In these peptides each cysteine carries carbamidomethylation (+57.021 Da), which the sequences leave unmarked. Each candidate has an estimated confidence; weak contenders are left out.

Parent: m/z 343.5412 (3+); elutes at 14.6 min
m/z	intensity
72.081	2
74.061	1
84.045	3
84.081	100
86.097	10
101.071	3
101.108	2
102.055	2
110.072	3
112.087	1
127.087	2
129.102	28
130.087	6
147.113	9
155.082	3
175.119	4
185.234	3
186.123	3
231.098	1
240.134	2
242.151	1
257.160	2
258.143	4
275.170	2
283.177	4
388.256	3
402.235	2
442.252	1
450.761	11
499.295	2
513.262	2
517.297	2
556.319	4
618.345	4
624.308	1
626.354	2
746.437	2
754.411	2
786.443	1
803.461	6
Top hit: KPGKTEIQK
Assignment confidence: 0.99
Mods: none
Elemental formula: C45H81N13O14
Monoisotopic mass: 1027.6026 Da
Share of listed intensity explained: 85%
Bonds covered: 8 of 8
Protein: Collagen alpha-1(XII) chain (COL12A1, Q99715)
Protein positions: 124-132
Protein's organism: Homo sapiens
Residues the ladder does not order: none
Ion assignments: 74.06 is y1(2+); 84.05 is E-18 immonium; 84.08 is K-17 immonium; 86.10 is L/I immonium; 101.07 is Q immonium; 101.11 is a1; 102.06 is E immonium; 129.10 is y1-18; 130.09 is y1-17; 147.11 is y1; 257.16 is y2-18; 258.14 is y2-17; 275.17 is y2; 283.18 is b3; 388.26 is y3; 402.24 is y7(2+); 442.25 is y8-17(2+); 450.76 is y8(2+); 517.30 is y4; 618.35 is y5; 626.35 is int(PGKTEI); 746.44 is y6; 803.46 is y7

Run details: The sample under study is from Homo sapiens. Sample details: material: high-grade serous ovarian tumour tissue; clinical group: high-grade serous ovarian cancer. Proteins were digested with trypsin. Peptide fragmentation: HCD.